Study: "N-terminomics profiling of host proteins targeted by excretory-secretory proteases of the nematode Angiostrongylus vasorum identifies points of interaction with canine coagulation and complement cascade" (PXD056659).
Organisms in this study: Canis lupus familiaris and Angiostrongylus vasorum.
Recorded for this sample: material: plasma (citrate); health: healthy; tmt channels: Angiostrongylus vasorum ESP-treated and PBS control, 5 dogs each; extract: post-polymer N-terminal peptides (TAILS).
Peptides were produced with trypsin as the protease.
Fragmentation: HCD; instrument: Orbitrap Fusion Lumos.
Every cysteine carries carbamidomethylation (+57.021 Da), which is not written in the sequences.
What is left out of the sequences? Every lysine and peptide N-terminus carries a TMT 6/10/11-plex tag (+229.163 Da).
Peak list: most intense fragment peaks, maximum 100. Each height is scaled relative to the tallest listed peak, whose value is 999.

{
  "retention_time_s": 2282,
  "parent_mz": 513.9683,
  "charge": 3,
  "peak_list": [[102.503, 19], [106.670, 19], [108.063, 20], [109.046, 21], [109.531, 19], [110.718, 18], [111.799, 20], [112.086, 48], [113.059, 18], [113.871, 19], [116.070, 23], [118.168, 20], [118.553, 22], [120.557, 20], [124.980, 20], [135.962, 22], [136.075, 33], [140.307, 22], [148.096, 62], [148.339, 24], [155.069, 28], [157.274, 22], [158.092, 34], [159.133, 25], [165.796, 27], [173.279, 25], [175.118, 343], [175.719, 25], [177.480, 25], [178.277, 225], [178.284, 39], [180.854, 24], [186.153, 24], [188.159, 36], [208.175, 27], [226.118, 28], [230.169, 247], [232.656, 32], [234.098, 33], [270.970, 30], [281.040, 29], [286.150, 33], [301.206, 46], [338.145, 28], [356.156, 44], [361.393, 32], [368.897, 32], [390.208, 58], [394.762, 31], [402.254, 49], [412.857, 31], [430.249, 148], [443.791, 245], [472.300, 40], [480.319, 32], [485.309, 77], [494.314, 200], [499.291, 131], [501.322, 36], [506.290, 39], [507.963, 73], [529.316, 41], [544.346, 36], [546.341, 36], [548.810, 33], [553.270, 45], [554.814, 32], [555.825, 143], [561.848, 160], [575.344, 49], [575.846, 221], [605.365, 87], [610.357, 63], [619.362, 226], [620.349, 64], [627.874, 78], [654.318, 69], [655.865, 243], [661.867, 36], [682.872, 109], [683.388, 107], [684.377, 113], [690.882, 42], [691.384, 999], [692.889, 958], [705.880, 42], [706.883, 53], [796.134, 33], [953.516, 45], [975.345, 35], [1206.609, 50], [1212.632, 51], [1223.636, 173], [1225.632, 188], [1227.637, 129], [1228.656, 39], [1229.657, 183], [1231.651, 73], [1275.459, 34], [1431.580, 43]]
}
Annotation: y1 (175.118), y3 (390.208), y4 (553.270), y5 (654.318), y6²⁺ (506.290), y7²⁺ (555.825), y8²⁺ (620.349), b1 (301.206), b2 (430.249), b3 (529.316), b4²⁺ (443.791), b5²⁺ (494.314), b6²⁺ (575.846), b7²⁺ (619.362), b8²⁺ (683.388), y1-NH3 (158.092), y2-NH3 (286.150), b5-H2O²⁺ (485.309), b7-H2O²⁺ (610.357), a2 (402.254), a3 (501.322), parent-H2O³⁺ (507.963), immonium R-NH3 (112.086), immonium Y (136.075), whole tag (230.169)
Candidates:
#1 AEVKTYSQR, probability 99%
Modified residues: only the fixed ones; Precursor error: +0.5 ppm; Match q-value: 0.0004; Observed mass: 1538.883 Da; Order taken from the database: none